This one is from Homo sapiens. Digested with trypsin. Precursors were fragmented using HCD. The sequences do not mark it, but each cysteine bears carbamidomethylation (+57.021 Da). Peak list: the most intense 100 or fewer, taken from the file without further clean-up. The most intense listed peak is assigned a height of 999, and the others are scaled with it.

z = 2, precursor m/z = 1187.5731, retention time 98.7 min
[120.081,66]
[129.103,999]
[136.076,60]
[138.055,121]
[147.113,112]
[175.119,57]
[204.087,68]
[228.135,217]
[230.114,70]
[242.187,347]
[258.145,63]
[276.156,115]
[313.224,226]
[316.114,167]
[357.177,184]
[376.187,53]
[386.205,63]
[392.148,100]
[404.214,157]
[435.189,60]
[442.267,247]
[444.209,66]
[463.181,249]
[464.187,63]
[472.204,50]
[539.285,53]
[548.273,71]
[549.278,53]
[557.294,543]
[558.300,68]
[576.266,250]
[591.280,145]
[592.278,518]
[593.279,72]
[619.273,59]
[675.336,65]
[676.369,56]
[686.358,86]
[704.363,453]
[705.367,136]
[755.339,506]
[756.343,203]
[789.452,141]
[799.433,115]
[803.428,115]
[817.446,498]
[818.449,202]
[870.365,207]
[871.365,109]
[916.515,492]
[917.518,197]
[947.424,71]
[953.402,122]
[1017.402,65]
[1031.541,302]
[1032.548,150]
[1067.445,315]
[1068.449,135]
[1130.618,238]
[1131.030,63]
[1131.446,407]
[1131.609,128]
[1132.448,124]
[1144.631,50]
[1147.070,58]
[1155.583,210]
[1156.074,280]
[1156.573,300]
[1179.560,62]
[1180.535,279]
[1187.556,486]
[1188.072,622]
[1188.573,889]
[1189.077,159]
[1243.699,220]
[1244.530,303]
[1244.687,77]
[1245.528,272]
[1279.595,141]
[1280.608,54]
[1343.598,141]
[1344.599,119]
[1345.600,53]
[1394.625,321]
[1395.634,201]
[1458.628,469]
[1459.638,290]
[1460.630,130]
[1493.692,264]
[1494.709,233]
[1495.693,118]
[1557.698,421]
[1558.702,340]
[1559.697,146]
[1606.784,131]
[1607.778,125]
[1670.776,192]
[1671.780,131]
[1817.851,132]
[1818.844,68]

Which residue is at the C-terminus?
It is lysine (K).

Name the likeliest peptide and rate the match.
LKAEDFIVDVINM(+15.99)DYGMQEK
Certainty: 99%
Also possible: nothing close

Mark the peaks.
147.11 = y1, 276.16 = y2, 404.21 = y3, 592.28 = y5, 755.34 = y6, 870.37 = y7, 1017.40 = y8, 1131.45 = y9, 1244.53 = y10, 1343.60 = y11, 1458.63 = y12, 1557.70 = y13, 1670.78 = y14, 1817.85 = y15, 1131.03 = y19++, 242.19 = b2, 313.22 = b3, 442.27 = b4, 557.29 = b5, 704.36 = b6, 817.45 = b7, 916.52 = b8, 1031.54 = b9, 1130.62 = b10, 1243.70 = b11, 129.10 = y1-H2O, 258.15 = y2-H2O, 386.21 = y3-H2O, 953.40 = y8-CH4SO, 1067.45 = y9-CH4SO, 1180.54 = y10-CH4SO, 1279.60 = y11-CH4SO, 1394.63 = y12-CH4SO, 1493.69 = y13-CH4SO, 1606.78 = y14-CH4SO, 539.29 = b5-H2O, 686.36 = b6-H2O, 799.43 = b7-H2O, 676.37 = a6, 789.45 = a7, 228.14 = IN internal, 316.11 = AED internal, 376.19 = DFI internal, 392.15 = EDF internal, 444.21 = KAED internal, 463.18 = AEDF internal, 120.08 = immonium F, 136.08 = immonium Y, 464.19 = AEDF internal 13C, 558.30 = b5 13C, 593.28 = y5 13C, 705.37 = b6 13C, 756.34 = y6 13C, 818.45 = b7 13C, 871.37 = y7 13C, 917.52 = b8 13C, 1032.55 = b9 13C, 1068.45 = y9-CH4SO 13C, 1132.45 = y9 13C, 1245.53 = y10 13C, 1280.61 = y11-CH4SO 13C, 1344.60 = y11 13C, 1345.60 = y11 13C2, 1395.63 = y12-CH4SO 13C, 1459.64 = y12 13C, 1460.63 = y12 13C2, 1558.70 = y13 13C, 1559.70 = y13 13C2, 1607.78 = y14-CH4SO 13C, 1671.78 = y14 13C, 1818.84 = y15 13C

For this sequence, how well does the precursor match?
Using the theoretical m/z of 1187.5689, one obtains an error of +3.5 ppm.